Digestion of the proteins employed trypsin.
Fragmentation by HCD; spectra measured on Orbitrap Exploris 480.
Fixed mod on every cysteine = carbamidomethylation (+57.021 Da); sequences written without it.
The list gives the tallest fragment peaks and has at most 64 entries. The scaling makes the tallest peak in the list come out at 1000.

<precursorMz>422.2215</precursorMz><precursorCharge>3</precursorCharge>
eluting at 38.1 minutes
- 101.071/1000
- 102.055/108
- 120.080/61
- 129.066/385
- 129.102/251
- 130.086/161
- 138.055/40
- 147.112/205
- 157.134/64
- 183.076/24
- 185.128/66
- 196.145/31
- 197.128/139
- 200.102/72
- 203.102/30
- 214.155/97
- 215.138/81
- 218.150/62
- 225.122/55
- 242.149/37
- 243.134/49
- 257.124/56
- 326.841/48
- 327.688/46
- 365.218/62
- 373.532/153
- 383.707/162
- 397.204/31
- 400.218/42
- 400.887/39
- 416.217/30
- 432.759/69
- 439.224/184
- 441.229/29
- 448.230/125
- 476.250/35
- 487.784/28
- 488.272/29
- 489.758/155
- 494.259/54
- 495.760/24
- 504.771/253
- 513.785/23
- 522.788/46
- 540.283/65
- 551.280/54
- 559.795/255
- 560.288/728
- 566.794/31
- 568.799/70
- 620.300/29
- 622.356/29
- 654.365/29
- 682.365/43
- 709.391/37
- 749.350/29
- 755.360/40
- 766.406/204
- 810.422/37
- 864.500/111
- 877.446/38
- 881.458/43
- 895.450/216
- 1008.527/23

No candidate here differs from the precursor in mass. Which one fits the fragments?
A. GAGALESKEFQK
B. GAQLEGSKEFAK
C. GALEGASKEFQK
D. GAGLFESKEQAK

The peptide is GAQLEGSKEFAK (B). The counts of b and y ions that match are 12 for A, 15 for B, 7 for C and 5 for D.

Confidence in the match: 0.99
Ion assignments: 101.071 is a2 | 102.055 is imm E | 120.080 is imm F | 129.066 is b2 | 129.102 is y1-18 | 130.086 is y1-17 | 147.112 is y1 | 200.102 is int. AQ | 214.155 is int. QL-28 | 215.138 is int. LE-28 | 218.150 is y2 | 225.122 is int. LE-18 | 242.149 is int. QL | 243.134 is int. LE | 257.124 is b3 | 365.218 is y3 | 383.707 is y7^2 | 416.217 is p-18^3 | 439.224 is y8-18^2 | 448.230 is y8^2 | 476.250 is y4-18 | 494.259 is y4 | 495.760 is y9-18^2 | 504.771 is y9^2 | 559.795 is y10-18^2 | 560.288 is y10-17^2 | 568.799 is y10^2 | 622.356 is y5 | 709.391 is y6 | 766.406 is y7 | 877.446 is y8-18 | 895.450 is y8 | 1008.527 is y9